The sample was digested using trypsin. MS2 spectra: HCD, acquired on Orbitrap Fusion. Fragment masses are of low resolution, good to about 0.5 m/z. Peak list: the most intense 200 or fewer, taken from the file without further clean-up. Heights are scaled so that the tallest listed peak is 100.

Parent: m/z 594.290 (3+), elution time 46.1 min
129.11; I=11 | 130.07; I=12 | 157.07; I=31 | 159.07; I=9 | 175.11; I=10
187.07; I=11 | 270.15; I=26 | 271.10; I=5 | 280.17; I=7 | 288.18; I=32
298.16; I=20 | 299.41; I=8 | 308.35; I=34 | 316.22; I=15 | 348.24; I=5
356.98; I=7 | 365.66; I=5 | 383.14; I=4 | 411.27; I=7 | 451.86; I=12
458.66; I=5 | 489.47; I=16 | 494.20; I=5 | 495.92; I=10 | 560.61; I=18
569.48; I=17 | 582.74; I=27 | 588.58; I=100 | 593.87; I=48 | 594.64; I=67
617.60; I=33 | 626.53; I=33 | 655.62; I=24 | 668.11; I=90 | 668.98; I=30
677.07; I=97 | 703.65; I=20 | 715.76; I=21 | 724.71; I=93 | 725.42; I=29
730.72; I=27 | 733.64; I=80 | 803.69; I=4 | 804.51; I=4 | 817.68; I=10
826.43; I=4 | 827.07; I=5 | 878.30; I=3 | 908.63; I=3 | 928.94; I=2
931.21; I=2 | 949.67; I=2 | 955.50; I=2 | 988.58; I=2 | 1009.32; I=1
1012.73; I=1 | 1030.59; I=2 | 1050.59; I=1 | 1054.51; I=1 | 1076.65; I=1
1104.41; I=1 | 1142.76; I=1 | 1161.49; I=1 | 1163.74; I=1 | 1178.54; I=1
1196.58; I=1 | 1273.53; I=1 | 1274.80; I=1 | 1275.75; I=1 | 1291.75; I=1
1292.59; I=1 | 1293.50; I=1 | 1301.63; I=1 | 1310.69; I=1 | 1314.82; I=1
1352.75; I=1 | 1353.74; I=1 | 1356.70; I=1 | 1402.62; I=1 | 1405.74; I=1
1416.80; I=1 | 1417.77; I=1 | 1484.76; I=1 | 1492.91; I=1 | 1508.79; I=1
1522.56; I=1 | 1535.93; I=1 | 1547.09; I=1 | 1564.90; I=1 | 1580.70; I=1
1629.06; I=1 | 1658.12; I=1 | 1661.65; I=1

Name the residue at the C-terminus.
Arginine (R).

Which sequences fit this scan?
{"EWLTNFMEDRRQR": "near certain, 99%"}

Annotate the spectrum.
- 175.11: y1
- 308.35: y4++
- 365.66: y5++
- 495.92: y7++
- 569.48: y8++
- 626.53: y9++
- 677.07: y10++
- 451.86: y10+++
- 733.64: y11++
- 489.47: y11+++
- 826.43: y12++
- 316.22: b2
- 803.69: b12++
- 157.07: y1-H2O
- 668.11: y10-H2O++
- 817.68: y12-H2O++
- 298.16: b2-H2O
- 411.27: b3-H2O
- 288.18: a2
- 560.61: y8-H2O++ or y8-NH3++
- 730.72: b11-H2O++ or y5
- 588.58: precursor-H2O+++
- 159.07: immonium W

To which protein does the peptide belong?
DNA topoisomerase 2-alpha (TOP2A, P11388), residues 663 to 675; it is shared, with other genes numbering 1.